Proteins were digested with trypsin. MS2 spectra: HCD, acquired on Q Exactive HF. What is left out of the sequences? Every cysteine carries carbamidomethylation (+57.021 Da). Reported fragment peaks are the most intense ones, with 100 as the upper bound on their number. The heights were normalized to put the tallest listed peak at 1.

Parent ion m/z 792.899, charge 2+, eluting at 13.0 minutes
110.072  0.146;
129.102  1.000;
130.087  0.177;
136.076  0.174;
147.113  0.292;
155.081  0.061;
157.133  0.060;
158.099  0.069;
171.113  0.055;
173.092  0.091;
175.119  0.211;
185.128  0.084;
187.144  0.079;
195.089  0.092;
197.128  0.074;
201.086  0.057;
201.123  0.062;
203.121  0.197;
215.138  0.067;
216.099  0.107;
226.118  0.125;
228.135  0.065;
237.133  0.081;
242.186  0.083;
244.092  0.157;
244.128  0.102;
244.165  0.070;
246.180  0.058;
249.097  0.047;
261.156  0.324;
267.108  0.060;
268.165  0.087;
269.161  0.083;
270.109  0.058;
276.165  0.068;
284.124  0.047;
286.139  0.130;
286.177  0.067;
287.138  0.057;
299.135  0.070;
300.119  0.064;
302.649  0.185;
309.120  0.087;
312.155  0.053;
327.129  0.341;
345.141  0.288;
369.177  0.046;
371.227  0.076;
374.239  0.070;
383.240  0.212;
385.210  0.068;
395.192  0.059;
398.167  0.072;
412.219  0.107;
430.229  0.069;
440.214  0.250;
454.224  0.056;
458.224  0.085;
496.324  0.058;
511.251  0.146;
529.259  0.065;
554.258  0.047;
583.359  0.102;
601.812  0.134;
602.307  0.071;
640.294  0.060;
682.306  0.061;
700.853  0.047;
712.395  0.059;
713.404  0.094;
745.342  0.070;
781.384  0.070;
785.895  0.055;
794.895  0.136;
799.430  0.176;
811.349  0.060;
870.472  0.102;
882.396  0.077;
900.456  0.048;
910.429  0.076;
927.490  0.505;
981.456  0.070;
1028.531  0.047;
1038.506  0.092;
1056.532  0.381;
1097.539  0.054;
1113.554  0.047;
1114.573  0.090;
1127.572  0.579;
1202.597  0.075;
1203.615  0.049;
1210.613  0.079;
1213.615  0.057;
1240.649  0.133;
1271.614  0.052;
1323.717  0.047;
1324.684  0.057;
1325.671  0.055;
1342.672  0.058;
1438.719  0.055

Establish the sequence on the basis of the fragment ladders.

At charge 2+, a precursor m/z of 792.899 gives a neutral mass of 1583.783 Da.

For the y series, read from the C-terminus and start from water plus a proton (19.018):
y1 147.113: +128.095 = K
y2 246.180: +99.067 = V
y3 383.240: +137.060 = H
y4 496.324: +113.084 = L/I
y5 583.359: +87.035 = S
y6 712.395: +129.036 = E
y7 799.430: +87.035 = S
y8 870.472: +71.042 = A
y9 927.490: +57.018 = G
y10 1056.532: +129.042 = E
y11 1127.572: +71.040 = A
y12 1240.649: +113.077 = L/I
From the final y ion to the whole peptide (MH+): 344.14 = a gap, not read here

b series | from N-terminus | start H+ (1.007):
b? 244.092: +243.085 = a gap that could be D + Q, or E + N, or G + W
b? 345.141: +101.049 = T
b? 458.224: +113.083 = L/I
b? 529.259: +71.035 = A

Result: <243.085>TLAEGASESLHVK, incomplete where a mass is shown. L stands for leucine or isoleucine, which have the same mass.

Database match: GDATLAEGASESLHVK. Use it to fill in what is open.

243.085 Da is GDA, whose residues add up to 243.086.
Calculated mass 1583.779 Da; observed 1583.783 Da.

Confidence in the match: secure, 99%
Assignments:
imm. H	110.07
y1-H2O	129.10
y1-NH3	130.09
y1	147.11
a3	216.10
b3	244.09
y2	246.18
internal-ATL-H2O	268.17
internal-ATL	286.18
b4-H2O	327.13
b4	345.14
y3	383.24
a5	430.23
b5-H2O	440.21
b5	458.22
y4	496.32
b6-H2O	511.25
b6	529.26
y5	583.36
b7-H2O	640.29
y6	712.40
y7	799.43
y8	870.47
y9	927.49
y10	1056.53
y11	1127.57
y12	1240.65
y13-NH3	1324.68